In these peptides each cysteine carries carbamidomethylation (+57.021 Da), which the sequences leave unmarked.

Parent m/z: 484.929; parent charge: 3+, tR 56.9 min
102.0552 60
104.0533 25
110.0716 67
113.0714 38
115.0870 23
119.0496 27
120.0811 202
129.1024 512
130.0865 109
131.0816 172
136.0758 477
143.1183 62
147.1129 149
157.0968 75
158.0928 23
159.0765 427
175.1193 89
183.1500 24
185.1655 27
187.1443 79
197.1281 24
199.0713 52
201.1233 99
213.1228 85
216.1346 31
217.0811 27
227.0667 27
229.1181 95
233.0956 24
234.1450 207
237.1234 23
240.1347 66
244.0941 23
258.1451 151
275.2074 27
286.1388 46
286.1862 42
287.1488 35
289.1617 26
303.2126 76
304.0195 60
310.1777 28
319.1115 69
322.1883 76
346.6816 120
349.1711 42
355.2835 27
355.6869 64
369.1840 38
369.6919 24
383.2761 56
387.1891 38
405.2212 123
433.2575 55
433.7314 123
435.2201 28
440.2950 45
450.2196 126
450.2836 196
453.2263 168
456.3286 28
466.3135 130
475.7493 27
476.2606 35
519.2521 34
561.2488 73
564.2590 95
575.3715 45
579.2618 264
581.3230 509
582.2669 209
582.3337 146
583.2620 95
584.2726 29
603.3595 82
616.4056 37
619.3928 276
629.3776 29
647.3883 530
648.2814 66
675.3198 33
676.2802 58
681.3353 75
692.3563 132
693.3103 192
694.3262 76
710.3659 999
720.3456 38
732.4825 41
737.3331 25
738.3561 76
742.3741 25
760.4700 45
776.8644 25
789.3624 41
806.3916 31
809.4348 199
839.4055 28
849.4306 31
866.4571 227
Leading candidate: RLITYLNETDSK [99%]
Intensity explained: 33%; Bonds covered: 8 of 11; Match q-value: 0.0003; Precursor neutral mass: 1451.765 Da
Interpreted peaks:
imm. E: 102.0552
y1-H2O+: 129.1024
y1-NH3+: 130.0865
imm. Y: 136.0758
y1+: 147.1129
y2-H2O+: 216.1346
y2+: 234.1450
y3+: 349.1711
a3+: 355.2835
b3+: 383.2761
y4+: 450.2196
b4-H2O+: 466.3135
y5-H2O+: 561.2488
y5+: 579.2618
a5+: 619.3928
b5-H2O+: 629.3776
b5+: 647.3883
y6-NH3+: 676.2802
y6+: 693.3103
b6+: 760.4700
y7-NH3+: 789.3624
y7+: 806.3916

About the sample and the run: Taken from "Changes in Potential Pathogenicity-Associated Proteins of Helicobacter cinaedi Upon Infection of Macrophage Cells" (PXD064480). The origin of the sample is Helicobacter cinaedi CCUG 18818 = ATCC BAA-847. Sample details: strain: ATCC BAA-847. Proteolysis: trypsin. The data come from Q Exactive HF.